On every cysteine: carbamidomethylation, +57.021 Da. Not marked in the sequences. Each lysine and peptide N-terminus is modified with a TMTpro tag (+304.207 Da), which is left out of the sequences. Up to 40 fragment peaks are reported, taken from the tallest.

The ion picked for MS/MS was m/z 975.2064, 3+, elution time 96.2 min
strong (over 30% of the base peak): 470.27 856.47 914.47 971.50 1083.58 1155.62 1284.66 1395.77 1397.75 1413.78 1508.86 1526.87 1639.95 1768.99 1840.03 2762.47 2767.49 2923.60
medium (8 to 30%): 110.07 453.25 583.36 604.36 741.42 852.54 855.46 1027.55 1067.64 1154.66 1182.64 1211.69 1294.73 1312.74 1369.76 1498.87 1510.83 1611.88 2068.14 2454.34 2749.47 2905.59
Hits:
* KDGSASGTTLLEALDCILPPTR, probability 0.99
Modified residues: only the fixed ones
Cleavages seen: 14 of 21
Neutral mass: 2922.597 Da
Order taken from the database: K1-D2, G3-A5, C16-I17, P19-R22
Assignments: 453.25 is y4-NH3, 470.27 is y4, 583.36 is y5, 852.54 is b2, 856.47 is y7, 971.50 is y8, 1067.64 is b5, 1154.66 is b6, 1155.62 is y10, 1211.69 is b7, 1284.66 is y11, 1294.73 is b8-H2O, 1312.74 is b8, 1395.77 is b9-H2O, 1397.75 is y12, 1413.78 is b9, 1498.87 is a10, 1508.86 is b10-H2O, 1510.83 is y13, 1526.87 is b10, 1611.88 is y14, 1639.95 is b11, 1768.99 is b12, 1840.03 is b13, 2068.14 is b15, 2454.34 is b18, 2923.60 is precursor

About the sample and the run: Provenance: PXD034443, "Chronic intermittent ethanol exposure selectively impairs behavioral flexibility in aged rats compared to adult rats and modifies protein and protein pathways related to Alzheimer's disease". Origin (species): Rattus norvegicus. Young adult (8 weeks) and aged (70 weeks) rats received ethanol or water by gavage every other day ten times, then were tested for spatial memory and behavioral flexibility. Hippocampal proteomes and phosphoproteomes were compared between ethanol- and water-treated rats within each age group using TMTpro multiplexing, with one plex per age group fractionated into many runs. Recorded for this sample: material: hippocampus; time: young adult (8 weeks old at start); tmt mix: ethanol gavage and water gavage rats; fraction: 12. Enzyme: trypsin. Acquisition was done on Q Exactive HF.